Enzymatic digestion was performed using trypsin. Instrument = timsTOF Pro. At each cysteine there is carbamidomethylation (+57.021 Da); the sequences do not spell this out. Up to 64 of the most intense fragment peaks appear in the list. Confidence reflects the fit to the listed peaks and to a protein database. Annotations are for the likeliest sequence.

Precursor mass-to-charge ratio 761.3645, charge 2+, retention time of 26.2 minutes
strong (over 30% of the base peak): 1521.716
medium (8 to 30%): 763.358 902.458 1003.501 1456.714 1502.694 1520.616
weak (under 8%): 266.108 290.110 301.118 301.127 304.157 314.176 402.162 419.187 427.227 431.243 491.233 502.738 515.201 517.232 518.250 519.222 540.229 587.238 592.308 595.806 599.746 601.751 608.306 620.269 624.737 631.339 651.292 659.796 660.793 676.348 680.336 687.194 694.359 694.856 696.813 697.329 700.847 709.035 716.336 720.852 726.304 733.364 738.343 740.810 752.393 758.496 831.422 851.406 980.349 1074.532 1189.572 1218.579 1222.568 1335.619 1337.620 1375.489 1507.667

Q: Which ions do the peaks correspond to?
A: y2 at 304.16, y3 at 419.19, y4 at 518.25, y5 at 631.34, y7 at 831.42, y8 at 902.46, y9 at 1003.50, y10 at 1074.53, y11 at 1189.57, b5 at 519.22, b6 at 620.27, b10++ at 502.74, b12 at 1218.58, y3-NH3 at 402.16, y12-H2O++ at 659.80, p at 1521.72

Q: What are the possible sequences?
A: GKM(+15.99)DATAAELVDER
P(correct): 99%

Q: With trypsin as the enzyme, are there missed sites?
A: Missed cleavage count: 1; located after K2.

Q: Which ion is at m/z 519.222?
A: The ion observed at m/z 519.222 is b5. It represents the first 5 residues (GKMDA), charge 1+.

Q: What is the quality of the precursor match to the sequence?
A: The deviation from the calculated m/z of 761.3643 is +0.2 ppm.